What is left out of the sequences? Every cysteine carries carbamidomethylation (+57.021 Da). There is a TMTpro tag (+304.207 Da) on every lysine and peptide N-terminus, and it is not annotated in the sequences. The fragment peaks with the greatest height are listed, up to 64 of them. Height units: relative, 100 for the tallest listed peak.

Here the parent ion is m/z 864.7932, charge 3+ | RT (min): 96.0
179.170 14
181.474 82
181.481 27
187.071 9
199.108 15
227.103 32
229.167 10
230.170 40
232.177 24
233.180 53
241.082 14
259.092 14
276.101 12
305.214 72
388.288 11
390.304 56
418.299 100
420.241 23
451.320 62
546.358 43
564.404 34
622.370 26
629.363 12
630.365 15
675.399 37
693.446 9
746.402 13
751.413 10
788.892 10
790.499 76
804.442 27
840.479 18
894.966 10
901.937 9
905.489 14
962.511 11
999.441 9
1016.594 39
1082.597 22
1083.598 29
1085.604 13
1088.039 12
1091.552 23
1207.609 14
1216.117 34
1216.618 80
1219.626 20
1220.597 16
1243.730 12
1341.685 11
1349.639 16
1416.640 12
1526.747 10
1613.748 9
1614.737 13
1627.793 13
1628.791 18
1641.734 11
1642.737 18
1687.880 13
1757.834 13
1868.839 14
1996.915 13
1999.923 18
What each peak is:
418.299	b1+
790.499	y4+
305.214	intact tag
451.320	y1+
390.304	a1+
546.358	b2+
1016.594	y6+
675.399	b3+
564.404	y2+
227.103	int(PE)
804.442	b4+
622.370	y8++
1091.552	b7+
1220.597	b8+
1349.639	b9+
199.108	int(PE-CO)
259.092	int(EE)
241.082	int(EE-H2O)
905.489	b5+
1687.880	y12+
1243.730	y8+
1088.039	y16++
962.511	b6+
751.413	y10++
894.966	y13++
788.892	b11++
187.071	int(GE)
693.446	y3+
901.937	b13++
Peptide call: LQEETGEEEARPEPELK
ID confidence: 99%
Close rivals: none
Molecular formula: C99[13C]14H184N24[15N]4O40 | Theoretical neutral mass: 2591.3576 Da | Mass error: +0.1 ppm | Matched intensity: 52% | Protein: Chloride intracellular channel protein 6 (Clic6, Q8BHB9) | Protein positions: 273-289 | Organism: Mus musculus | Precursor neutral mass: 2591.358 Da

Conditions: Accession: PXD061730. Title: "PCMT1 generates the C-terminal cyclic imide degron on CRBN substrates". Species in the dataset: Homo sapiens and Mus musculus. The study tests whether the enzyme PCMT1 forms the C-terminal cyclic imide degron recognised by cereblon (CRBN), and how PCMT1 and CRBN regulate substrates such as GLUL and PPA1. The deposited runs are high-pH fractions of one TMT-multiplexed proteome of hippocampus from wild-type and Crbn knockout mice, with 4 mice per genotype. Recorded for this sample: run type: fraction series; material: hippocampus; tmt channels: wild type and Crbn knockout mice (4 each); fraction: 4. The digesting enzyme was trypsin. Spectra were acquired by HCD fragmentation; the instrument was Orbitrap Eclipse.